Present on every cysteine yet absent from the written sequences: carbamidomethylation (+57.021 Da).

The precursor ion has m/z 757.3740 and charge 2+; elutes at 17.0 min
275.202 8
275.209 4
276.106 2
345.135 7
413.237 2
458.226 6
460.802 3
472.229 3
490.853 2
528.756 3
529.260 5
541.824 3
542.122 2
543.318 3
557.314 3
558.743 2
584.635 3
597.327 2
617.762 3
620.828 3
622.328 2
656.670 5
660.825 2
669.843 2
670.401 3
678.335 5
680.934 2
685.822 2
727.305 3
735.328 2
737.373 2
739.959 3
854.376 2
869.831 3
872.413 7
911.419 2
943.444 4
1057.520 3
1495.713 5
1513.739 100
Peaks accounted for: y2 +KK = 275.209; y7 = 872.413; y8 +A = 943.444; y8^2+ = 472.229; y11^2+ +ALI = 620.828; y12^2+ +D = 678.335; b4 = 345.135; b5 +L = 458.226; y5-18 = 557.314; precursor = 1513.739
Sequence: SADALIAHCGQDKK
Match confidence: secure, 99%
Other candidates: none close
Modified residues: only the fixed ones | Chemical formula: C62H104N20O22S | Precursor mass error: -1.3 ppm | Cleavages seen: 7 of 13 | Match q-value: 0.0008 | Protein's organism: Caulobacter vibrioides | Neutral mass: 1512.733 Da | Termini: one end was not made by the enzyme | Stretches of unproven order: S1-A2, H8-D12

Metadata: Organism(s): Caulobacter vibrioides NA1000. Experimental condition: strain: NA1000; medium: PYE. For digestion, trypsin was used. The instrument was timsTOF Pro.